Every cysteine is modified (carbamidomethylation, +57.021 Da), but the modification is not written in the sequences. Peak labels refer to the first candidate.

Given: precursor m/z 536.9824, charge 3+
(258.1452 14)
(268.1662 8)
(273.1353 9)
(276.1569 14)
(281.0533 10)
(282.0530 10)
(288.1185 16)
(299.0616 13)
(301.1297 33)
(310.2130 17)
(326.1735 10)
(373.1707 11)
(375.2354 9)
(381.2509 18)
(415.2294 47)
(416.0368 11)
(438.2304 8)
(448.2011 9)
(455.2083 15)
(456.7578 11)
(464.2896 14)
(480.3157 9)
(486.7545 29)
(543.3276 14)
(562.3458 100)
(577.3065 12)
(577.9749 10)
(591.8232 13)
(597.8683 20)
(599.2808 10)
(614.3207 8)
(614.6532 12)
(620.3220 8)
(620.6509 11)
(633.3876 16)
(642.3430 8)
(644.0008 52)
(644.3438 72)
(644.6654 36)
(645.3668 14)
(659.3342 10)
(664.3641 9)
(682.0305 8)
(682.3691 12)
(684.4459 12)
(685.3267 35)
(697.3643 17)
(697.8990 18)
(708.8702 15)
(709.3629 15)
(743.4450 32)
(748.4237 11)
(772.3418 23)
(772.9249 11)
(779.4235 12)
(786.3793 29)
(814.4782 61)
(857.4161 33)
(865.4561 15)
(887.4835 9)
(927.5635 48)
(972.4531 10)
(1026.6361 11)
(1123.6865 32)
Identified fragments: 268.1662 int(APV), 310.2130 int(PVL), 326.1735 b3-H2O, 373.1707 int(TEAA), 381.2509 int(APVL), 415.2294 y4, 464.2896 y9++, 480.3157 int(PVLAV), 543.3276 y5, 562.3458 y11++, 597.8683 b12++, 633.3876 y13++, 664.3641 b7-H2O, 682.3691 b7, 697.8990 y14++, 743.4450 y7, 748.4237 y15++, 814.4782 y8, 927.5635 y9, 1026.6361 y10, 1123.6865 y11
Candidates, best first:
  LTEAAPVLAVTKPGNK	0.99
PTMs: none; Molecular formula: C72H125N19O22; Mass error: +0.4 ppm; Cleavages seen: 10 of 15; From protein: AMP-dependent synthetase (BHS09_07550, A0AAE6KR34); Residues: 903-918; Protein's organism: Myxococcus xanthus; Neutral mass: 1607.925 Da; Cleavage: one end was not made by the enzyme

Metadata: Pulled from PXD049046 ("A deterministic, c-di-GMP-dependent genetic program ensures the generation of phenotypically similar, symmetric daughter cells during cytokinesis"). This one is from Myxococcus xanthus. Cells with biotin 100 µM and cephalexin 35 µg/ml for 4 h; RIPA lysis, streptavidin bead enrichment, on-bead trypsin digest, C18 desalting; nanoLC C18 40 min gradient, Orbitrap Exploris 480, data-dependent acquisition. Recorded for this sample: material: cells; treatment: biotin 100 µM and cephalexin 35 µg/ml; time: 4 h; medium: 1% CTT liquid medium; extract: streptavidin enrichment of biotinylated proteins, on-bead tryptic digest. Proteolytic enzyme: trypsin. Setup: Orbitrap Exploris 480, HCD.